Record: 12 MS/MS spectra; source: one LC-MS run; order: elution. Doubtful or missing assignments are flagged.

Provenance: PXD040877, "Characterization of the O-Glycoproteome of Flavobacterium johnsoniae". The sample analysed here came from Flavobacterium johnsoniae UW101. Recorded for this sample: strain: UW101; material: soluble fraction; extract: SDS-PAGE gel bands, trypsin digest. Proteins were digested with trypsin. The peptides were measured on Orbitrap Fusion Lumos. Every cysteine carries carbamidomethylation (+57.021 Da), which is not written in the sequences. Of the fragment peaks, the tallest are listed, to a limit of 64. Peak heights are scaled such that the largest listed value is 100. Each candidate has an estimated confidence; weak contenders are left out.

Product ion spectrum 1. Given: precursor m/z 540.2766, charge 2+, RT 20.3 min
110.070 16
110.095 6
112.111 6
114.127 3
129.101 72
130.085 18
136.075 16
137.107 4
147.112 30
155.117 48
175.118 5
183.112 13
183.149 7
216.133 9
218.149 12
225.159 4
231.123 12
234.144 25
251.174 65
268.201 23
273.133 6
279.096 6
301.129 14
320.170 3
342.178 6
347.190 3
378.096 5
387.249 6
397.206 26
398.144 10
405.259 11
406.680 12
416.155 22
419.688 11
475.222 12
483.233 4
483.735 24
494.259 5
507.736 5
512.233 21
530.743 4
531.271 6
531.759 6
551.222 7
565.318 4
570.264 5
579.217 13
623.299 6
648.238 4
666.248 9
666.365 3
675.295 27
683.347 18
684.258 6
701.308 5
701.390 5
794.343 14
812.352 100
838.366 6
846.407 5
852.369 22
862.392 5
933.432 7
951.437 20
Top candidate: [+26.0157]-IKHYDYSK
Confidence: low
Competing matches: none in contention
Fragment ions:
812.35  y(6)+
129.10  y(1)-H2O+
251.17  b(2)-NH3+
147.11  y(1)+
675.30  y(5)+
397.21  y(3)+
234.14  y(2)+
268.20  b(2)+
416.16  HYD internal
512.23  y(4)+
130.09  y(1)-NH3+
683.35  b(5)+
110.07  imm H
136.08  imm Y
301.13  HY internal
794.34  y(6)-H2O+
579.22  HYDY internal
406.68  y(6)++
405.26  b(3)+
216.13  y(2)-H2O+
387.25  b(3)-H2O+
279.10  YD internal
531.76  prec-NH3++
273.13  HY-CO internal
531.27  prec-H2O++
112.11  a(1)+
342.18  b(5)++
846.41  b(6)+

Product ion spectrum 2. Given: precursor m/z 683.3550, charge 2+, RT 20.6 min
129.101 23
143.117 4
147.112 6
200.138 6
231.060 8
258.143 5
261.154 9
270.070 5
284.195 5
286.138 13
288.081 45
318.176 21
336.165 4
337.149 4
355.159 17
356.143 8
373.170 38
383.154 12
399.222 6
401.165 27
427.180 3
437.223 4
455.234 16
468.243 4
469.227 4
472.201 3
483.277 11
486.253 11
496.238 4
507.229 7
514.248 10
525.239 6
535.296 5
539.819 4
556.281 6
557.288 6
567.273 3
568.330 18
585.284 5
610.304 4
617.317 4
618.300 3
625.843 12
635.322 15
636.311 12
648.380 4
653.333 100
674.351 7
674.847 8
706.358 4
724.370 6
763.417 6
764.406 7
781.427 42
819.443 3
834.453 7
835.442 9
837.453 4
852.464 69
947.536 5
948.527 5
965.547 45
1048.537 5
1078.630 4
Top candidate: DN[+0.9840]GLLAKPTHGNK
Confidence: very high
Competing matches: none in contention
Share of listed intensity explained: 88%
Organism: Flavobacterium johnsoniae
Residues whose order the peaks leave open: none
Fragment ions:
653.33  y(6)+
852.46  y(8)+
288.08  b(3)+
965.55  y(9)+
781.43  y(7)+
373.17  a(4)+
401.17  b(4)+
129.10  y(1)-H2O+
318.18  y(3)+
568.33  y(11)++
455.23  y(4)+
635.32  y(6)-H2O+
286.14  N[+0.9840]GL internal
625.84  y(12)++
383.15  b(4)-H2O+
636.31  y(6)-NH3+
486.25  a(5)+
483.28  y(9)++
514.25  b(5)+
835.44  y(8)-NH3+
261.15  y(2)+
231.06  b(2)+
674.85  prec-NH3++
834.45  y(8)-H2O+
674.35  prec-H2O++
764.41  y(7)-NH3+
507.23  PTHGN internal
763.42  y(7)-H2O+
557.29  a(6)+
147.11  y(1)+
556.28  y(5)+
200.14  AK internal
399.22  N[+0.9840]GLL internal
948.53  y(9)-NH3+
270.07  b(3)-H2O+
1048.54  b(10)+
284.20  GLL internal
585.28  b(6)+
947.54  y(9)-H2O+
539.82  y(10)++
437.22  y(4)-H2O+
610.30  b(12)++
1078.63  y(10)+
496.24  b(5)-H2O+
336.17  PTH internal
567.27  b(6)-H2O+

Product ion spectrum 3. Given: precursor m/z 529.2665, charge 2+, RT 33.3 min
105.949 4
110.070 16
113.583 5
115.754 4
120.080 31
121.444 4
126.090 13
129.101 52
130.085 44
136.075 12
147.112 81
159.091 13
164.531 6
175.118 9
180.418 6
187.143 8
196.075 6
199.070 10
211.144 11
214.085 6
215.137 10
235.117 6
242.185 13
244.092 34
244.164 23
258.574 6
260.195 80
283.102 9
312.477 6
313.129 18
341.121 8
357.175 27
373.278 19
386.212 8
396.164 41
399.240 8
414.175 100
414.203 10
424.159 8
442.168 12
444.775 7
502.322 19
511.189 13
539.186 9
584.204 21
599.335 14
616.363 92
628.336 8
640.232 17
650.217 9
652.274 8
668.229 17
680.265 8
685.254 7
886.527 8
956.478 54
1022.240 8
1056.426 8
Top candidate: TD[-18.0106]GWNEILK
Confidence: high
Competing matches: none in contention
Share of listed intensity explained: 64%
Organism: Flavobacterium johnsoniae
Residues whose order the peaks leave open: G3-W4
Fragment ions:
414.18  a(4)+
616.36  y(5)+
147.11  y(1)+
260.20  y(2)+
956.48  y(8)+
129.10  y(1)-H2O+
130.09  y(1)-NH3+
244.09  NE internal
357.18  NEI internal
373.28  y(3)+
502.32  y(4)+
668.23  b(6)-NH3+
599.34  y(5)-NH3+
242.19  y(2)-H2O+
159.09  imm W
442.17  b(4)+
199.07  b(2)+
539.19  b(5)-NH3+
424.16  b(4)-H2O+
341.12  D[-18.0106]GW internal
685.25  b(6)+

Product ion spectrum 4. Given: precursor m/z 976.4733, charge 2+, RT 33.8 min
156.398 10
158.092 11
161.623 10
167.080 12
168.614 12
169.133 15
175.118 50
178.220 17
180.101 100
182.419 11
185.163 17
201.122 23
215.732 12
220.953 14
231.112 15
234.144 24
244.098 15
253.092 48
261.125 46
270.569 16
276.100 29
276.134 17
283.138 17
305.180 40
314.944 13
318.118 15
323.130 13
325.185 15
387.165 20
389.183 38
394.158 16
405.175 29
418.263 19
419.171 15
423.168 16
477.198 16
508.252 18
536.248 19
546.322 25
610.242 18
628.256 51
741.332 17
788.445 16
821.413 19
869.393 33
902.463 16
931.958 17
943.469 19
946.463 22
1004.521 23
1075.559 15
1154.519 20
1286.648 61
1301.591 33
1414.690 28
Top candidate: LM[+15.9949]QFEPNASEEIQIASK selected as M+1
Confidence: very high
Competing matches: none in contention
Share of listed intensity explained: 39%
Organism: Flavobacterium johnsoniae
Residues whose order the peaks leave open: L1-M2, P6-N7, S9-E10, E11-I12, S16-K17
Fragment ions:
1286.65  y(12)+
628.26  PNASEE internal
261.13  b(2)+
305.18  y(3)+
389.18  b(3)+
405.18  QFE internal
546.32  y(5)+
234.14  y(2)+
1004.52  y(9)+
387.17  QFE-H2O internal
536.25  b(4)+
418.26  y(4)+
508.25  a(4)+
283.14  PNA internal
423.17  M[+15.9949]QF internal
788.45  y(7)+
325.19  b(3)-CH4SO+
1075.56  y(10)+

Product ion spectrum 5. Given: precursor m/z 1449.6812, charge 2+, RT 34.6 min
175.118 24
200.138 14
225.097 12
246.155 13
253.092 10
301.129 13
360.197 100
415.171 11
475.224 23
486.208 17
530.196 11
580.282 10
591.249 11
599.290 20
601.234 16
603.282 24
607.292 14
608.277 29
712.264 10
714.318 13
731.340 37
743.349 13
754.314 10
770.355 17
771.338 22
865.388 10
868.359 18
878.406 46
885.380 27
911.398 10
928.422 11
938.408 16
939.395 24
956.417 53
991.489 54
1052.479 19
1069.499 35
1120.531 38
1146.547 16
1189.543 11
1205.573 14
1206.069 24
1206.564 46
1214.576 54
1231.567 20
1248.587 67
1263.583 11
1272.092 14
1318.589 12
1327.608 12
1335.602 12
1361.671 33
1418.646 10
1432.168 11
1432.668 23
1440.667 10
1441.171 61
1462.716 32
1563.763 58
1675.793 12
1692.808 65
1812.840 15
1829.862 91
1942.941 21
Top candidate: NLQN[+0.9840]HYNAIHETTIQELFQQDNAR
Confidence: high
Competing matches: N[+0.9840]LQNHYNAIHETTIQELFQQDNAR - very low
The peaks do not settle the modification site.
Share of listed intensity explained: 89%
Organism: Flavobacterium johnsoniae
Residues whose order the peaks leave open: N1-Q3
Fragment ions, assuming the first:
360.20  y(3)+
1829.86  y(15)+
1248.59  y(10)+
1692.81  y(14)+
1441.17  prec-NH3++
1563.76  y(13)+
991.49  y(8)+
1214.58  y(20)++
956.42  b(8)+
878.41  y(7)+
1206.56  b(10)+
1120.53  y(9)+
731.34  y(6)+
1069.50  b(9)+
1361.67  y(11)+
1462.72  y(12)+
608.28  b(5)+
885.38  b(7)+
175.12  y(1)+
1206.07  y(20)-NH3++
603.28  y(5)+
939.40  b(8)-NH3+
475.22  y(4)+
771.34  b(6)+
1942.94  y(16)+
1231.57  y(10)-NH3+
1052.48  b(9)-NH3+
868.36  b(7)-NH3+
486.21  HYNA internal
938.41  b(8)-H2O+
1812.84  y(15)-NH3+
1272.09  y(21)++
1205.57  y(20)-H2O++
200.14  a(2)+
301.13  HY internal
246.16  y(2)+
714.32  y(6)-NH3+
1335.60  b(11)+
1327.61  y(22)-NH3++
225.10  N[+0.9840]H-CO internal
1675.79  y(14)-NH3+
591.25  b(5)-NH3+
1263.58  y(21)-NH3++
928.42  a(8)+
530.20  N[+0.9840]HYN internal
415.17  HYN internal
580.28  a(5)+
754.31  b(6)-NH3+
1440.67  prec-H2O++
253.09  N[+0.9840]H internal
1418.65  b(12)-H2O+

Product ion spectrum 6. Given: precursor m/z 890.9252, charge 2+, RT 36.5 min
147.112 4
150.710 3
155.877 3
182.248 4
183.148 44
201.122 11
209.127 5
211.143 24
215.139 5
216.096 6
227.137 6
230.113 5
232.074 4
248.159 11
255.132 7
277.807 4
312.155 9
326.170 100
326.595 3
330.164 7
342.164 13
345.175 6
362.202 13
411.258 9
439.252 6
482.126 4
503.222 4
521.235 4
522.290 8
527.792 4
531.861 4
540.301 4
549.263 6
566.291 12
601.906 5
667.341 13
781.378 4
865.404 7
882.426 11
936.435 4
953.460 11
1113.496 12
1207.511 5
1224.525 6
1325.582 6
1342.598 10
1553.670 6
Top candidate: [+26.0157]-ALDITQCATNTGFNTK
Confidence: high
Competing matches: none in contention
Share of listed intensity explained: 82%
Organism: Flavobacterium johnsoniae
Residues whose order the peaks leave open: A1-L2, G12-F13
Fragment ions:
326.17  b(3)+
183.15  a(2)+
211.14  b(2)+
362.20  y(3)+
667.34  y(6)+
566.29  y(5)+
1113.50  y(10)+
953.46  y(9)+
882.43  y(8)+
248.16  y(2)+
1342.60  y(12)+
312.16  DIT-H2O internal
411.26  a(4)+
522.29  b(5)-H2O+
330.16  DIT internal
865.40  y(8)-NH3+
1224.53  y(11)-NH3+
439.25  b(4)+
1553.67  y(14)-NH3+
345.18  y(3)-NH3+
549.26  y(5)-NH3+
1325.58  y(12)-NH3+
216.10  TN internal
215.14  IT internal
230.11  TQ internal
503.22  ITQC internal
781.38  y(7)+
936.44  y(9)-NH3+
540.30  b(5)+
147.11  y(1)+
232.07  CA internal

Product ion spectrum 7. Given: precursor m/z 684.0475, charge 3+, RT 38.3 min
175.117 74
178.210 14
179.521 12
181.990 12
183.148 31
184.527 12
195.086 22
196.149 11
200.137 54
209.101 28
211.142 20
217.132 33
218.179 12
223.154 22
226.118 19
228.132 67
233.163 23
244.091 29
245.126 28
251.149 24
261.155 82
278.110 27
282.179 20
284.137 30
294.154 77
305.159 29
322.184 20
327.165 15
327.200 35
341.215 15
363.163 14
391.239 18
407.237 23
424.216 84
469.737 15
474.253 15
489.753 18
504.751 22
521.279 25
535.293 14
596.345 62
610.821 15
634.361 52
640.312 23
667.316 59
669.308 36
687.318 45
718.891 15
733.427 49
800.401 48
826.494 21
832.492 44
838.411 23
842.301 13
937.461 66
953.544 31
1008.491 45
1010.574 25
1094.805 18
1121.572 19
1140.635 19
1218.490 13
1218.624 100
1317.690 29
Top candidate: VGHINLVVPIAHIW[+15.9949]YFR
Confidence: moderate
Competing matches: none in contention
Fragment ions:
1218.62  y(9)+
294.15  b(3)+
175.12  y(1)+
937.46  y(6)+
634.36  b(6)+
733.43  b(7)+
800.40  y(5)+
687.32  y(4)+
1008.49  y(7)+
832.49  b(8)+
669.31  y(4)-H2O+
327.20  NLV internal
305.16  y(2)-NH3+
1317.69  y(10)+
521.28  b(5)+
407.24  b(4)+
504.75  y(7)++
322.18  y(2)+
282.18  PIA internal
1121.57  y(8)+
341.22  INL internal

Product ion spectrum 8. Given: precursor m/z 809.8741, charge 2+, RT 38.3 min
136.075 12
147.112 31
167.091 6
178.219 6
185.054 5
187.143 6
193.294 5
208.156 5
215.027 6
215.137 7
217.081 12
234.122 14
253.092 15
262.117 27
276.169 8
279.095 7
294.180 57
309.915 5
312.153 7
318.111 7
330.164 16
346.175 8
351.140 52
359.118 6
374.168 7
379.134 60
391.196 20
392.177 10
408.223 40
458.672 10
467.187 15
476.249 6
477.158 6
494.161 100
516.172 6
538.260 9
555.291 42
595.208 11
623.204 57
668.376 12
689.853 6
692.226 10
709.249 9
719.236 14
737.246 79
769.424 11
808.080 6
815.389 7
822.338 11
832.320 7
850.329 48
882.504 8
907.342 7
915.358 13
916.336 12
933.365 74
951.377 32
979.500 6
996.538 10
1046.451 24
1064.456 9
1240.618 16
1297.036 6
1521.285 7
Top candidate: SN[-17.0265]GHDENLTLFNFK
Confidence: moderate
Competing matches: none in contention
Fragment ions:
494.16  b(5)+
737.25  b(7)+
933.37  b(9)-H2O+
379.13  b(4)+
294.18  y(2)+
623.20  b(6)+
351.14  a(4)+
850.33  b(8)+
555.29  y(4)+
408.22  y(3)+
951.38  b(9)+
147.11  y(1)+
262.12  FN internal
1046.45  b(10)-H2O+
391.20  y(3)-NH3+
1240.62  y(10)+
253.09  HD internal
467.19  b(9)-H2O++
719.24  b(7)-H2O+
234.12  FN-CO internal
668.38  y(5)+
822.34  a(8)+
769.42  y(6)+
595.21  a(6)+
538.26  y(4)-NH3+
709.25  a(7)+
1064.46  b(10)+
882.50  y(7)+
276.17  y(2)-H2O+
215.14  LT internal
832.32  b(8)-H2O+
359.12  DEN internal
187.14  LT-CO internal
476.25  TLFN internal
185.05  b(2)+

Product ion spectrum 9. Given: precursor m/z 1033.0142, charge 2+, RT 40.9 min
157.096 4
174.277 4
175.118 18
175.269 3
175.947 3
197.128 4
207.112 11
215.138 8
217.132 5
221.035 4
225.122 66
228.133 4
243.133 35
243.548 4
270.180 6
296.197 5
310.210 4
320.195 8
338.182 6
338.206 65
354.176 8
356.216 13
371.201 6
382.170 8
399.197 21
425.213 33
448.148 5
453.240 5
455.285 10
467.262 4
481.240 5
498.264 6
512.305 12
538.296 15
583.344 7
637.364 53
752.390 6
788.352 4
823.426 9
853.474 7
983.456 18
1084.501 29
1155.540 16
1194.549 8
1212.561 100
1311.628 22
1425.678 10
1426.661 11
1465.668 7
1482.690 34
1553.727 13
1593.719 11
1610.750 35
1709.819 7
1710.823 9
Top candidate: [+42.0106]-VTIVGAGNVGATCADVISYR
Confidence: high
Competing matches: none in contention
Share of listed intensity explained: 84%
Organism: Flavobacterium johnsoniae
Residues whose order the peaks leave open: V1-T2
Fragment ions:
1212.56  y(11)+
225.12  b(2)-H2O+
338.21  b(3)-H2O+
637.36  y(5)+
1610.75  y(16)+
243.13  b(2)+
1482.69  y(14)+
425.21  y(3)+
1084.50  y(9)+
1311.63  y(12)+
983.46  y(8)+
175.12  y(1)+
1155.54  y(10)+
538.30  y(4)+
356.22  b(3)+
1553.73  y(15)+
512.31  b(5)+
1593.72  y(16)-NH3+
455.29  b(4)+
1425.68  y(13)+
823.43  y(7)+
1710.82  b(18)-NH3+
215.14  a(2)+
1194.55  y(11)-H2O+
1709.82  y(17)+
853.47  b(9)+
583.34  b(6)+
1465.67  y(14)-NH3+
338.18  y(2)+
270.18  IVG internal
752.39  y(6)+
448.15  TCAD internal
228.13  VGA internal
157.10  VG internal

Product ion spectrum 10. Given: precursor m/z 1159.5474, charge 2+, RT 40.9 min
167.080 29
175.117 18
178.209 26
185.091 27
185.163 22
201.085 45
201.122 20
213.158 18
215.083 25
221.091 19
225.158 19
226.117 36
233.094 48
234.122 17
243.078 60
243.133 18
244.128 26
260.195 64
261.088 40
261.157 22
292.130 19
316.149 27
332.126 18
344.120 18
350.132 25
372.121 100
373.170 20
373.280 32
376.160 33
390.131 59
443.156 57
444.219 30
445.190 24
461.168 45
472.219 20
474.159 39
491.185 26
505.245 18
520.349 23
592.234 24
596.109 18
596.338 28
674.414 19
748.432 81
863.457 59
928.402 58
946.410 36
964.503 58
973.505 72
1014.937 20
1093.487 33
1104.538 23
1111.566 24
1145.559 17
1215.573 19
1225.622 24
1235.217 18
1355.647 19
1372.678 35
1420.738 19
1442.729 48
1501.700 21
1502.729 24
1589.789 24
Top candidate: EMEAIDKEFNFTN[+0.9840]GGNFIIK
Confidence: very high
Competing matches: none in contention
Share of listed intensity explained: 55%
Organism: Flavobacterium johnsoniae
Residues whose order the peaks leave open: E1-M2, I5-E8, G14-N16, I19-K20
Fragment ions:
372.12  b(3)-H2O+
748.43  y(7)+
260.20  y(2)+
243.08  b(2)-H2O+
863.46  y(8)+
390.13  b(3)+
964.50  y(9)+
928.40  b(8)-H2O+
443.16  b(4)-H2O+
233.09  a(2)+
201.09  EA internal
461.17  b(4)+
261.09  b(2)+
946.41  b(8)+
1372.68  y(12)+
1093.49  b(9)+
376.16  GGNF internal
373.28  y(3)+
244.13  DK internal
1111.57  y(10)+
1225.62  y(11)+
520.35  y(4)+
261.16  FI internal
373.17  DKE internal
1355.65  y(12)-NH3+
344.12  N[+0.9840]GGN internal
332.13  MEA internal

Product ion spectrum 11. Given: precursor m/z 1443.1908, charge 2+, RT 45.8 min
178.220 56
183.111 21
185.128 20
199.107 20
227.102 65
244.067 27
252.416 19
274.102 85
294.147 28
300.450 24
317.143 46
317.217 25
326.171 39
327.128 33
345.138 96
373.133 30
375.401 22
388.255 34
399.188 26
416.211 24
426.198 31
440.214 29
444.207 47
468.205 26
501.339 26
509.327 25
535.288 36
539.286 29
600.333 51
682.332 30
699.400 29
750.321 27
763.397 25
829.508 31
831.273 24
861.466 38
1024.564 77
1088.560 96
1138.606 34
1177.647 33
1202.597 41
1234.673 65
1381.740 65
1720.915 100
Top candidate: IAEGDFSNFGDTTTLLNPEVVEQIM[+15.9949]K selected as M+1
Confidence: low
Competing matches: none in contention
Fragment ions:
1088.56  y(9)+
1024.56  y(9)-CH4SO+
600.33  y(5)-CH4SO+
1202.60  y(10)+
535.29  y(4)+
1138.61  y(10)-CH4SO+
699.40  y(6)-CH4SO+
294.15  y(2)+
468.21  b(5)-H2O+
763.40  y(6)+
185.13  b(2)+

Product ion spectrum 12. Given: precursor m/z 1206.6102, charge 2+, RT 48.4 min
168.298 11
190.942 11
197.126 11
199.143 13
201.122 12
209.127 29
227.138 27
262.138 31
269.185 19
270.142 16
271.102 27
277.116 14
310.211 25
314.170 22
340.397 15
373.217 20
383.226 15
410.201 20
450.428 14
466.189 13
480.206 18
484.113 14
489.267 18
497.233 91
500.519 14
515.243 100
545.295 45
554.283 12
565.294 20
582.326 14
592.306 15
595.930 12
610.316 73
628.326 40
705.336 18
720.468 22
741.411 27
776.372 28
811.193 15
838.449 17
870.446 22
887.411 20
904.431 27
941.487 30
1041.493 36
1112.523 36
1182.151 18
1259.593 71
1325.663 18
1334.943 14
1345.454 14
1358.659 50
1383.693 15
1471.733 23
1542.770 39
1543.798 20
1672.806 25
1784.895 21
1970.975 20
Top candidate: [+42.0106]-LASNSLLEALVFAHQASENIDK
Confidence: high
Competing matches: none in contention
Share of listed intensity explained: 62%
Organism: Flavobacterium johnsoniae
Residues whose order the peaks leave open: L1-A2, N4-S5, S17-E18, N19-I20, D21-K22
Fragment ions:
515.24  b(5)+
497.23  b(5)-H2O+
610.32  b(6)-H2O+
1259.59  y(11)+
1358.66  y(12)+
628.33  b(6)+
1542.77  y(14)+
1112.52  y(10)+
1041.49  y(9)+
262.14  y(2)+
941.49  b(9)+
209.13  b(2)-H2O+
776.37  y(7)+
227.14  b(2)+
904.43  y(8)+
741.41  b(7)+
1471.73  y(13)+
870.45  b(8)+
314.17  b(3)+
1784.90  y(16)+
410.20  b(4)-H2O+
887.41  y(8)-NH3+
489.27  y(4)+
705.34  y(6)+
199.14  a(2)+
201.12  SL internal